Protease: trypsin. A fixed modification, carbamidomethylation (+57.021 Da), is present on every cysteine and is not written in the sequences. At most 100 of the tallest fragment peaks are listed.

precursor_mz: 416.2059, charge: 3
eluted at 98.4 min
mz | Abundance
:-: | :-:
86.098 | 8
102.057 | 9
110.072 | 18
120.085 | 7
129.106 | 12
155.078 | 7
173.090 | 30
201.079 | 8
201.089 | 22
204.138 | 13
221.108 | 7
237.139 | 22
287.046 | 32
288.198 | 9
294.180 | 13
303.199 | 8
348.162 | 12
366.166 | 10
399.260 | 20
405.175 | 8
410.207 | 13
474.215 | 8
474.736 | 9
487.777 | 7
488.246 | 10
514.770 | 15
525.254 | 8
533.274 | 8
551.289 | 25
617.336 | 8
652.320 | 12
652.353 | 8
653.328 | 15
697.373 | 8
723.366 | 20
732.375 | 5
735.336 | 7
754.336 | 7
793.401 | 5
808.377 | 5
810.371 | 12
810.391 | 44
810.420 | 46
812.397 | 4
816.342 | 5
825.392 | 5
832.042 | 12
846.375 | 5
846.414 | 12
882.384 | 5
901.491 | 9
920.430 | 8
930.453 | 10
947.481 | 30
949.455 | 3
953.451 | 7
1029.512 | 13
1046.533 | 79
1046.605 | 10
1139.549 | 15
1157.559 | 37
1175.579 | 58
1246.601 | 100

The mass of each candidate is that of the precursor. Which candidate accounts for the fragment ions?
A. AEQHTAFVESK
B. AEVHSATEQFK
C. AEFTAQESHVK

Candidate B. The number of matched b and y ions is 3 for A, 9 for B and 4 for C.

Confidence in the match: 98%
What each peak is: 294.180: y2+ | 551.289: y4+ | 652.320: y5+ | 723.366: y6+ | 810.391: y7+ | 947.481: y8+ | 1046.533: y9+ | 1175.579: y10+ | 201.089: b2+ | 825.392: b8+ | 953.451: b9+ | 533.274: y4-H2O+ | 930.453: y8-NH3+ | 1029.512: y9-NH3+ | 514.770: y9-H2O++ | 1157.559: y10-H2O+ | 173.090: a2+ | 410.207: precursor-H2O+++ | 110.072: H immonium